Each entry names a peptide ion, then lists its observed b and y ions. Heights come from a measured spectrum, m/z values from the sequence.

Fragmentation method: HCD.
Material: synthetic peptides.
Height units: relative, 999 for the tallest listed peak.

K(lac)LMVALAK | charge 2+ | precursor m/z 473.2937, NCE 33
147.11, Intensität 559 = y1+
218.15, Intensität 422 = y2+
314.21, Intensität 296 = b2+
331.23, Intensität 238 = y3+
402.27, Intensität 318 = y4+
445.25, Intensität 270 = b3+
501.34, Intensität 225 = y5+
544.32, Intensität 46 = b4+
615.35, Intensität 66 = b5+
632.38, Intensität 999 = y6+
745.46, Intensität 334 = y7+

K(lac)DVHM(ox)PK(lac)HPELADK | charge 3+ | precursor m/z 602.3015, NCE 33
147.11, Intensität 501 = y1+
262.14, Intensität 253 = y2+
288.16, Intensität 18 = y5++
316.15, Intensität 301 = b2+
333.18, Intensität 137 = y3+
336.68, Intensität 241 = y6++
350.16, Intensität 46 = b5++
405.21, Intensität 96 = y7++
415.22, Intensität 209 = b3+
446.26, Intensität 232 = y4+
498.74, Intensität 49 = b7++
505.27, Intensität 21 = y8++
552.28, Intensität 262 = b4+
553.80, Intensität 188 = y9++
567.27, Intensität 149 = b8++
575.30, Intensität 189 = y5+
627.31, Intensität 92 = y10++
672.36, Intensität 999 = y6+
680.32, Intensität 120 = b10++
695.84, Intensität 134 = y11++
699.31, Intensität 221 = b5+
736.86, Intensität 106 = b11++
745.38, Intensität 92 = y12++
772.38, Intensität 86 = b12++
796.37, Intensität 108 = b6+
802.89, Intensität 74 = y13++
809.42, Intensität 189 = y7+
829.90, Intensität 211 = b13++
996.48, Intensität 204 = b7+
1009.53, Intensität 25 = y8+
1106.58, Intensität 323 = y9+
1133.54, Intensität 107 = b8+
1253.62, Intensität 38 = y10+

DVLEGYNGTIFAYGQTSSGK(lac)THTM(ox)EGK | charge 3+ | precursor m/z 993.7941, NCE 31
147.11, Intensität 81 = y1+
204.13, Intensität 31 = y2+
215.10, Intensität 999 = b2+
291.13, Intensität 14 = y5++
328.19, Intensität 347 = b3+
333.18, Intensität 31 = y3+
457.23, Intensität 71 = b4+
480.21, Intensität 107 = y4+
514.25, Intensität 125 = b5+
581.26, Intensität 117 = y5+
582.27, Intensität 63 = y10++
625.79, Intensität 26 = y11++
676.31, Intensität 38 = y12++
677.31, Intensität 62 = b6+
718.32, Intensität 129 = y6+
740.34, Intensität 4 = y13++
768.85, Intensität 99 = y14++
791.36, Intensität 24 = b7+
819.37, Intensität 107 = y7+
848.38, Intensität 19 = b8+
850.38, Intensität 136 = y15++
885.90, Intensität 126 = y16++
949.43, Intensität 4 = b9+
959.44, Intensität 157 = y17++
1015.98, Intensität 140 = y18++
1019.48, Intensität 14 = y8+
1062.51, Intensität 10 = b10+
1066.50, Intensität 27 = y19++
1076.50, Intensität 118 = y9+
1095.01, Intensität 60 = y20++
1131.53, Intensität 4 = b21++
1152.03, Intensität 67 = y21++
1163.54, Intensität 24 = y10+
1209.58, Intensität 8 = b11+
1233.57, Intensität 45 = y22++
1250.57, Intensität 58 = y11+
1250.58, Intensität 58 = b23++
1262.08, Intensität 135 = y23++
1326.60, Intensität 36 = y24++
1351.62, Intensität 70 = y12+
1432.67, Intensität 3 = y26++
1479.67, Intensität 26 = y13+
1500.70, Intensität 9 = b14+
1536.70, Intensität 66 = y14+
1699.76, Intensität 14 = y15+
1770.80, Intensität 71 = y16+
1917.86, Intensität 9 = y17+

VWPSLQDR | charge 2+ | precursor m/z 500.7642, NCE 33
175.12, Intensität 134 = y1+
286.15, Intensität 97 = b2+
290.15, Intensität 14 = y2+
358.19, Intensität 211 = y6++
418.20, Intensität 36 = y3+
531.29, Intensität 86 = y4+
618.32, Intensität 205 = y5+
715.37, Intensität 999 = y6+
901.45, Intensität 7 = y7+

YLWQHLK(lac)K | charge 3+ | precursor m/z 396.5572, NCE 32
147.11, Intensität 594 = y1+
230.66, Intensität 10 = y3++
277.15, Intensität 181 = b2+
299.19, Intensität 178 = y4++
347.23, Intensität 579 = y2+
363.22, Intensität 74 = y5++
364.68, Intensität 70 = b5++
456.26, Intensität 999 = y6++
460.31, Intensität 389 = y3+
463.23, Intensität 3 = b3+
512.80, Intensität 803 = y7++
521.28, Intensität 3 = b7++
591.29, Intensität 12 = b4+
597.37, Intensität 825 = y4+
725.43, Intensität 458 = y5+
911.51, Intensität 125 = y6+

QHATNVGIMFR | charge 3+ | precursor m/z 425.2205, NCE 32
175.12, Intensität 506 = y1+
219.61, Intensität 11 = b4++
227.12, Intensität 67 = y3++
266.12, Intensität 108 = b2+
276.63, Intensität 23 = b5++
283.66, Intensität 29 = y4++
312.17, Intensität 74 = y5++
322.19, Intensität 276 = y2+
326.16, Intensität 99 = b6++
337.16, Intensität 98 = b3+
354.67, Intensität 16 = b7++
361.70, Intensität 5 = y6++
438.21, Intensität 66 = b4+
453.23, Intensität 917 = y3+
552.25, Intensität 389 = b5+
566.31, Intensität 404 = y4+
623.33, Intensität 999 = y5+
708.34, Intensität 169 = b7+
722.40, Intensität 50 = y6+
821.43, Intensität 26 = b8+

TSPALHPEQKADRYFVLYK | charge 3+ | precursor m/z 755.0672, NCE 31
147.11, Intensität 135 = y1+
189.09, Intensität 42 = b2+
286.14, Intensität 107 = b3+
304.16, Intensität 148 = b6++
357.18, Intensität 168 = b4+
470.26, Intensität 50 = b5+
522.33, Intensität 9 = y4+
545.29, Intensität 39 = b10++
607.32, Intensität 999 = b6+
704.37, Intensität 176 = b7+
716.37, Intensität 53 = b13++
832.46, Intensität 216 = y6+
871.44, Intensität 42 = b15++
989.53, Intensität 44 = y16++
1081.57, Intensität 13 = y18++
1160.61, Intensität 35 = b11+
1174.63, Intensität 18 = y9+
1430.78, Intensität 5 = y11+
1431.73, Intensität 59 = b13+
1656.87, Intensität 13 = y13+

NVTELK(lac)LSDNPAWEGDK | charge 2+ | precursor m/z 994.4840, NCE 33
147.11, Intensität 98 = y1+
214.12, Intensität 519 = b2+
262.14, Intensität 43 = y2+
315.17, Intensität 210 = b3+
319.16, Intensität 337 = y3+
444.21, Intensität 285 = b4+
448.20, Intensität 361 = y4+
557.29, Intensität 198 = b5+
634.28, Intensität 471 = y5+
705.32, Intensität 69 = y6+
757.41, Intensität 127 = b6+
802.37, Intensität 776 = y7+
870.49, Intensität 49 = b7+
916.42, Intensität 349 = y8+
1031.44, Intensität 238 = y9+
1118.47, Intensität 997 = y10+
1231.56, Intensität 999 = y11+
1431.68, Intensität 443 = y12+
1544.76, Intensität 189 = y13+
1673.80, Intensität 96 = y14+
1774.85, Intensität 90 = y15+

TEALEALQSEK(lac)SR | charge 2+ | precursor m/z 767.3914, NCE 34
175.12, Intensität 780 = y1+
231.10, Intensität 686 = b2+
262.15, Intensität 90 = y2+
302.13, Intensität 726 = b3+
678.34, Intensität 436 = y5+
806.40, Intensität 701 = y6+
919.48, Intensität 593 = y7+
943.47, Intensität 108 = b9+
990.52, Intensität 999 = y8+
1119.56, Intensität 840 = y9+
1232.65, Intensität 283 = y10+
1303.69, Intensität 245 = y11+